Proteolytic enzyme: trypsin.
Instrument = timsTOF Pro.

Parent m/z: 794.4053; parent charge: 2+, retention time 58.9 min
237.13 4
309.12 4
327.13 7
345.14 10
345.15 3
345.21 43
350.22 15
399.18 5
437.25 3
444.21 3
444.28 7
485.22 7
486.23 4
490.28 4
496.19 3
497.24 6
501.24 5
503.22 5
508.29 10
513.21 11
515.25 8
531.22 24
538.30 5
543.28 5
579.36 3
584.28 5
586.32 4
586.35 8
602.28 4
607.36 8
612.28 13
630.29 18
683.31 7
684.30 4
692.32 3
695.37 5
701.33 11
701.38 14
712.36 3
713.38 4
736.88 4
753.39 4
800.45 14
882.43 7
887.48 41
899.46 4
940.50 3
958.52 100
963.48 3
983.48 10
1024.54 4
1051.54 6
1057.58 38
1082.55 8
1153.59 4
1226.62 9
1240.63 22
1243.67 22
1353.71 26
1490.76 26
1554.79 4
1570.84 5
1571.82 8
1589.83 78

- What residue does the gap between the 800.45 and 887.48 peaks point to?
  A residue mass of 87.03, that of serine (S), matches the observed gap of 87.03.

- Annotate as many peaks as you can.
  327.13 (b3-H2O), 345.14 (b3), 345.21 (y3), 444.28 (y4), 501.24 (int. SQWV), 513.21 (b4-H2O), 531.22 (b4), 586.35 (y6), 612.28 (b5-H2O), 630.29 (b5), 683.31 (b6-H2O), 684.30 (b6-NH3), 701.33 (b6), 701.38 (y7), 800.45 (y8), 887.48 (y9), 940.50 (y10-H2O), 958.52 (y10), 1057.58 (y11), 1243.67 (y12), 1353.71 (y13-H2O)

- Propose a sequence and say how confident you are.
  ESQWVASVDAAVPTK
Reliability: confident, 99%

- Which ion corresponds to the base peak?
  m/z 958.52, ion y10, the last 10 residues (ASVDAAVPTK), charge 1+.

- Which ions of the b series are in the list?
  b3, b4, b5 and b6.

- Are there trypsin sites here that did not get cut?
  The peptide contains none.